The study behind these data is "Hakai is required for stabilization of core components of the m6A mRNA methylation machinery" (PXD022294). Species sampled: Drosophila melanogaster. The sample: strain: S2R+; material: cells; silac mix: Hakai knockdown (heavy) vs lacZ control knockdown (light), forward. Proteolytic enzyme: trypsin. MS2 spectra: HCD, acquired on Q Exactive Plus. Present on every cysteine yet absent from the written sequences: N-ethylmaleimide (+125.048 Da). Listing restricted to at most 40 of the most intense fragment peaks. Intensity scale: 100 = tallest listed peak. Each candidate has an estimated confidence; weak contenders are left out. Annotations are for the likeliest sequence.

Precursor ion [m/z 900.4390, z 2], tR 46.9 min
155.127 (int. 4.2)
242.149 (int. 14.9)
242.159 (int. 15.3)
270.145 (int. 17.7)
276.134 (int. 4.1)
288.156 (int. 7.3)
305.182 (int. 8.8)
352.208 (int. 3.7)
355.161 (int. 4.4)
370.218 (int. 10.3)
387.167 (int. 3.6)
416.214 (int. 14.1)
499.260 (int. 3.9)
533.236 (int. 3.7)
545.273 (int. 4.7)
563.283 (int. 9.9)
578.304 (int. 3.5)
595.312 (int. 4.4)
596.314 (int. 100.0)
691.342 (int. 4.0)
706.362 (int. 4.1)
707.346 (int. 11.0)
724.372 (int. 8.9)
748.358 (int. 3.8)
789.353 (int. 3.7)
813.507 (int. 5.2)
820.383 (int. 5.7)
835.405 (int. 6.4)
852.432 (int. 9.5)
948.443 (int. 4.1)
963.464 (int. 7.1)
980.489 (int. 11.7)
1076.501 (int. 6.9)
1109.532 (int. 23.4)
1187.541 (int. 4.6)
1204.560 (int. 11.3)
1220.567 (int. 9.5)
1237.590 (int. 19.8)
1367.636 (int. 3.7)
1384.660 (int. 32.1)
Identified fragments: y1 at 155.13, y2 at 242.16, y3 at 370.22, y4 at 499.26, y5 at 596.31, y6 at 724.37, y7 at 852.43, y8 at 980.49, y9 at 1109.53, y10 at 1237.59, y11 at 1384.66, b3 at 288.16, b4 at 416.21, b5 at 563.28, b6 at 691.34, b7 at 820.38, b8 at 948.44, b9 at 1076.50, b10 at 1204.56, y3-H2O at 352.21, y5-H2O at 578.30, y6-H2O at 706.36, y6-NH3 at 707.35, y7-NH3 at 835.41, y8-NH3 at 963.46, y10-NH3 at 1220.57, y11-NH3 at 1367.64, b3-H2O at 270.15, b5-H2O at 545.27, b10-NH3 at 1187.54, internal LQ at 242.15, internal QF at 276.13, internal QPE at 355.16, internal QFQE at 533.24
Plausible peptides:
1) SSLQFQEQQQPEQSK[+8.0142], confident
Theoretical neutral mass: 1798.8577 Da; Precursor mass error: +3.2 ppm; Explained intensity: 93%; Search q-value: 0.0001; Protein: RNA-directed DNA polymerase (ORF, Q94885); Observed mass: 1798.863 Da